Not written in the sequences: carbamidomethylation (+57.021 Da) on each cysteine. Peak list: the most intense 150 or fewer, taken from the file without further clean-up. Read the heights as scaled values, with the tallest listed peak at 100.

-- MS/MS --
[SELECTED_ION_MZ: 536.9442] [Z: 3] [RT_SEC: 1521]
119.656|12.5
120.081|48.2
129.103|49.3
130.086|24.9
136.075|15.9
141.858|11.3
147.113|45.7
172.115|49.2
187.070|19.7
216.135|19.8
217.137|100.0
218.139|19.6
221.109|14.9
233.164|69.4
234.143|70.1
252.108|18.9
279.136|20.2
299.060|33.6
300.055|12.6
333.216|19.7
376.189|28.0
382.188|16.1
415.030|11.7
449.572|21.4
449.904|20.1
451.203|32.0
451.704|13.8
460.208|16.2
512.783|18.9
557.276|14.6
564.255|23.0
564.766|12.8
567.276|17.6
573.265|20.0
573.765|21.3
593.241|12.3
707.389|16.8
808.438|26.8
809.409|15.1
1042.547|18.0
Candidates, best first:
  MIHNAPHTSSSIVSK (prob. 99%)
PTMs: none
Molecular formula: C68H113N21O22S
Precursor mass error: +1.1 ppm
Bond coverage: 7 of 14
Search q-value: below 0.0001
Protein match: FeS assembly protein SufB (sufB, A0A0H2ZM29)
Location: 336-350
Residues whose order the peaks leave open: M1-H3, N4-A5, P6-H7, S9-I12
Annotated peaks:
| m/z | ion |
|---|---|
| 129.103 | y1-H2O |
| 130.086 | y1-NH3 |
| 147.113 | y1 |
| 216.135 | y2-H2O |
| 217.137 | a2 |
| 218.139 | a2 13C |
| 234.143 | y2 |
| 252.108 | HN internal |
| 333.216 | y3 |
| 382.188 | b3 |
| 512.783 | y10-H2O^2+ |
| 567.276 | b5 |
| 573.265 | b11-H2O^2+ |
| 573.765 | b11-H2O^2+ 13C |
| 707.389 | y7 |
| 808.438 | y8 |
| 1042.547 | y10 |

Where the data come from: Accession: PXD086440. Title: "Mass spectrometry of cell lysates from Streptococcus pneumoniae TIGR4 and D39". Species listed for the study: Streptococcus pneumoniae TIGR4 and Streptococcus pneumoniae D39. The sample: strain: D39; genotype: wild type; material: cell lysate; extract: size-exclusion fractions 4-5, >10 kDa, SDS-PAGE band. Protein digestion was performed with trypsin. For these measurements the instrument was Q Exactive HF.